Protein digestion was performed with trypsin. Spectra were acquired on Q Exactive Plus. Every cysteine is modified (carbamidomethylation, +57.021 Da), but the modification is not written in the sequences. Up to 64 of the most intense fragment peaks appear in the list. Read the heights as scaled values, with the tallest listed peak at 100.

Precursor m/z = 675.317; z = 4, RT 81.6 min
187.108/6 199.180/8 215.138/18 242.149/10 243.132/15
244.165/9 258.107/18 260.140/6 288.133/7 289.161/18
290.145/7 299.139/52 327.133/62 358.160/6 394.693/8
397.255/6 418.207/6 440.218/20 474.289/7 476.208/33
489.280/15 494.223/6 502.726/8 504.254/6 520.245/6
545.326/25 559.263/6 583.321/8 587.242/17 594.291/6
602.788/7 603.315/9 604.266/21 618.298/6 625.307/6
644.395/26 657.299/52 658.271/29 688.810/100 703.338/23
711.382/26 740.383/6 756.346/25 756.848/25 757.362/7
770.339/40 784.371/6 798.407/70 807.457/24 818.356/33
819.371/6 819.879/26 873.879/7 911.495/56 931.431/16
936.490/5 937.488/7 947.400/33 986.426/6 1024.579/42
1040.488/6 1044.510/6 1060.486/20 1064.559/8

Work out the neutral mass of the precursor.
2697.239 Da, the result of (m/z minus 1.00728) times 4.

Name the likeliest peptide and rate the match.
  TVQHQDHSALSGDYVIEDVQGEDR (prob. 0.99)

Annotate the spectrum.
290.145	y2
358.160	internal IED
476.208	y4
494.223	b9-NH3 2+
502.726	b9 2+
559.263	b10 2+
587.242	y5-NH3
594.291	b5
602.788	b11 2+
604.266	y5
688.810	b13 2+
703.338	y6
770.339	b14 2+
818.356	y7
819.879	b15 2+
947.400	y8
986.426	b9-H2O
1060.486	y9

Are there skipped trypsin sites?
No missed sites.

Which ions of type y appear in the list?
y2, y4, y5, y6, y7, y8 and y9.